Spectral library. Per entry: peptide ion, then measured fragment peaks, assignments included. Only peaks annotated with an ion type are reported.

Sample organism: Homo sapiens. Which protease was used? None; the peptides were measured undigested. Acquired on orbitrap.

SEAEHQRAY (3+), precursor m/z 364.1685
1) 674.339 | 100 = y5
2) 537.279 | 62 = y4
3) 189.087 | 30 = a2
4) 173.093 | 20 = internal EA-CO
5) 785.371 | 20 = y6-H2O
6) 803.383 | 19 = y6
7) 874.422 | 16 = y7
8) 409.221 | 15 = y3
9) 985.448 | 12 = y8-H2O
10) 136.076 | 12 = imm. Y
11) 520.253 | 10 = y4-NH3
12) 182.082 | 8 = y1
13) 249.099 | 8 = internal EH-H2O
14) 217.083 | 6 = b2
15) 201.088 | 6 = internal EA
16) 422.227 | 5 = internal HQR
17) 657.314 | 4 = y5-NH3
18) 267.111 | 3 = internal EH
19) 338.147 | 3 = internal AEH
20) 266.125 | 3 = internal HQ
21) 183.077 | 3 = internal EA-H2O
22) 285.168 | 3 = internal QR
23) 519.268 | 3 = y4-H2O
24) 253.119 | 3 = y2
25) 320.135 | 2 = internal AEH-H2O
Reliability: high, 99%